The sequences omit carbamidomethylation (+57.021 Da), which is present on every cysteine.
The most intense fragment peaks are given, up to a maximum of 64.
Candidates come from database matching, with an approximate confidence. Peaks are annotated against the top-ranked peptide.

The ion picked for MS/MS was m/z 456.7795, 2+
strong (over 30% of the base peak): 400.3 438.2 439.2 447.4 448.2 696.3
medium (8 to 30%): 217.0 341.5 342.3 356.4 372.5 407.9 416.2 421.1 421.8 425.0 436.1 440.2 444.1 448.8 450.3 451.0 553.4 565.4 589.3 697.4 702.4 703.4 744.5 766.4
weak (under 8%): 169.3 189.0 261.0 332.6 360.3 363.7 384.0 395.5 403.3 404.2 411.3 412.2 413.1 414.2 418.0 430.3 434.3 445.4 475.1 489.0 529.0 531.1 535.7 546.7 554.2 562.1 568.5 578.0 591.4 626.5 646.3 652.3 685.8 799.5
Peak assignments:
mz,ion
416.2,y4
744.5,y7 +TNI
169.3,b2 +AP
568.5,b6
766.4,b8 +VV
447.4,prec-H2O++
Ranked matches:
- APTNIAVVK (confidence 90%)
PTMs: none; Chemical formula: C41H73N11O12; Mass error: +0.5 ppm; Share of listed intensity explained: 18%; Bond coverage: 4 of 8; Protein match: Diphosphomevalonate decarboxylase (KP509_03G050200, A0A8T2V3X2); Measured neutral mass: 911.544 Da

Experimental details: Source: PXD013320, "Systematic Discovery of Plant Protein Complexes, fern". The specimen is from Ceratopteris richardii. Sample details: run type: fraction series; material: frond extract; extract: native extract, size exclusion chromatography. Protein digestion was performed with trypsin. Acquired on Orbitrap Fusion. Expect fragment mass errors of up to 0.5 m/z.